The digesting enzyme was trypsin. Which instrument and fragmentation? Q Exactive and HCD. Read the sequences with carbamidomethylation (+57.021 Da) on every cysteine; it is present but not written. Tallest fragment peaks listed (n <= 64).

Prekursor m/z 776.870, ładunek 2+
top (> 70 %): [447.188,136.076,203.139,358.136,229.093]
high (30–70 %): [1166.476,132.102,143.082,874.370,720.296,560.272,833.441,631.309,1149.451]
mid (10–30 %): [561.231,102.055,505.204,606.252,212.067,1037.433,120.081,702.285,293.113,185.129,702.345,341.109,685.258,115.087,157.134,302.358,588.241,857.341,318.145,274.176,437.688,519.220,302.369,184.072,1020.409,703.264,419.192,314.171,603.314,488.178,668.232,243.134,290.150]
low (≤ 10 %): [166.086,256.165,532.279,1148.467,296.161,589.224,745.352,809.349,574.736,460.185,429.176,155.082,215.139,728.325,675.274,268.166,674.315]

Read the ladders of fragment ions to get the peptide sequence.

The precursor appears at m/z 776.870 with charge 2+; its neutral mass is 1551.725 Da.

Beginning at water plus a proton (19.018), read the y ions from the C-terminus:
y1 132.102: +113.084 = L/I
y2 203.139: +71.037 = A
y3 274.176: +71.037 = A
y(n) 833.441: +559.265 = a gap, not read here
Remaining mass between the last y ion and MH+: 719.29 = a gap, not read here

b fragments, read from the N-terminus, starting with one proton (1.007):
b2 229.093: +228.086 = a gap (could be M + P, or N + N, in either order)
b3 358.136: +129.043 = E
b4 505.204: +147.068 = F
b5 606.252: +101.048 = T
b6 720.296: +114.044 = N
b8 874.370: +154.074 = a gap (could be G + P, in either order)
b9 1037.433: +163.063 = Y
b10 1166.476: +129.043 = E

From b 1166.476, y 274.176 and the neutral mass: 113.09 = L/I

These steps get as far as (228.086 Da)EFTN(154.074 Da)YELAAL, leaving the gaps open. L stands for leucine or isoleucine, which have the same mass.

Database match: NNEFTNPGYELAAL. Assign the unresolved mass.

228.086 Da is NN, whose residues add up to 228.086.
154.074 Da is PG, whose residues add up to 154.074.
Peptide mass: 1551.721 Da (calculated).

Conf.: 99%
Ions assigned: [(102.055, "imm E"), (115.087, "internal AA-CO"), (120.081, "imm F"), (132.102, "y1"), (136.076, "imm Y"), (143.082, "internal AA"), (155.082, "internal PG"), (185.129, "y2-H2O"), (203.139, "y2"), (212.067, "b2-NH3"), (215.139, "internal EL-CO"), (229.093, "b2"), (243.134, "internal EL"), (256.165, "y3-H2O"), (274.176, "y3"), (293.113, "internal YE"), (296.161, "internal ELA-H2O"), (314.171, "internal ELA"), (318.145, "internal PGY"), (341.109, "b3-NH3"), (358.136, "b3"), (447.188, "internal PGYE"), (488.178, "b4-NH3"), (505.204, "b4"), (560.272, "internal PGYEL"), (588.241, "b5-H2O"), (589.224, "b5-NH3"), (606.252, "b5"), (631.309, "internal PGYELA"), (702.285, "b6-H2O"), (703.264, "b6-NH3"), (720.296, "b6"), (833.441, "y8"), (857.341, "b8-NH3"), (874.370, "b8"), (1020.409, "b9-NH3"), (1037.433, "b9"), (1148.467, "b10-H2O"), (1149.451, "b10-NH3"), (1166.476, "b10")]